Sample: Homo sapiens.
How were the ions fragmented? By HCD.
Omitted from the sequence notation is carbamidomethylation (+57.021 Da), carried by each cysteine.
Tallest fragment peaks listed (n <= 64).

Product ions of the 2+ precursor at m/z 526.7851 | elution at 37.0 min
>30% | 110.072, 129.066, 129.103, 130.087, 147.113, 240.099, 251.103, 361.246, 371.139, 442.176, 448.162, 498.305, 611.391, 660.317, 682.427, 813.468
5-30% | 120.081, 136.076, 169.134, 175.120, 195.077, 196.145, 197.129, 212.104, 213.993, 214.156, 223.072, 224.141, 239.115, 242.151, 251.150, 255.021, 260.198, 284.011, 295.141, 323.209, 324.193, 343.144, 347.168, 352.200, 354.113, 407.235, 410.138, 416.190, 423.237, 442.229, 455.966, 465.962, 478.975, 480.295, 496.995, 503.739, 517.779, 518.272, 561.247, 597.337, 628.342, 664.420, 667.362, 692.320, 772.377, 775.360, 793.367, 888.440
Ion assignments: y_1 147.113 | y_2 260.198 | y_3 361.246 | y_4 498.305 | y_5 611.391 | y_6 682.427 | y_7 813.468 | y_7^2 407.235 | b_2 240.099 | b_3 371.139 | b_4 442.176 | b_6 692.320 | b_7 793.367 | y_1-H2O 129.103 | y_1-NH3 130.087 | y_4-H2O 480.295 | y_6-H2O 664.420 | b_2-NH3 223.072 | b_3-NH3 354.113 | b_7-H2O 775.360 | b_8-H2O 888.440 | a_2 212.104 | a_3 343.144 | precursor-H2O^2 517.779 | precursor-NH3^2 518.272 | internal HT 239.115 | internal LH 251.150 | internal LHT 352.200 | internal ALHT 423.237 | immonium H 110.072
Interpretation: [Gln->pyro-Glu]-QQMALHTLK - 99%
Formula: C46H77N13O13S
Theoretical neutral mass: 1051.5485 Da
Mass error: +6.8 ppm
Cleavages seen: 7 of 8
Organism: Homo sapiens